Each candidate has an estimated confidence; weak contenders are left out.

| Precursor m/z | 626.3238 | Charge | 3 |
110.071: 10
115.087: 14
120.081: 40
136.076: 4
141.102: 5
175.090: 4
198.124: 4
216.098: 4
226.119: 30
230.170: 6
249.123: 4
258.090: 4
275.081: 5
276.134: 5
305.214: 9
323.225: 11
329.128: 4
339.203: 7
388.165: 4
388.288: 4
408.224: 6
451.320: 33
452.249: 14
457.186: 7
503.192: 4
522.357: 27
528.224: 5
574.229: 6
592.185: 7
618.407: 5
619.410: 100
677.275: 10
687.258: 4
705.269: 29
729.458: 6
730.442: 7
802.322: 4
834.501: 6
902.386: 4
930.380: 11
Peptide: MADC[+57.0215]GGLPQISQPAK[+304.2071], 99%
Error: -0.6 ppm; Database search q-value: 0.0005; Neutral mass: 1875.950 Da; Stretches of unproven order: M1-G6, S11-Q12
Fragment annotation: y3 = 619.410, y1 = 451.320, internal PQ = 226.119, b7 = 705.269, y2 = 522.357, b9 = 930.380, a7 = 677.275, tag ion = 305.214, y4-NH3 = 730.442, internal LPQ = 339.203, b6 = 592.185, y5 = 834.501, y4-H2O = 729.458, internal C[+57.0215]GG = 275.081, b7-H2O = 687.258, internal PQ-CO = 198.124, a2 = 175.090, internal SQ = 216.098, internal C[+57.0215]GGL = 388.165, a9 = 902.386, b8 = 802.322

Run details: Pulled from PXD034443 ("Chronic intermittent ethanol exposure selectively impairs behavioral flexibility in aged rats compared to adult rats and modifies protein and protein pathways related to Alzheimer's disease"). Sample: Rattus norvegicus. Experimental condition: material: hippocampus; time: young adult (8 weeks old at start); tmt mix: ethanol gavage and water gavage rats; fraction: 20. Protease used: trypsin. The instrument in this experiment was Q Exactive HF.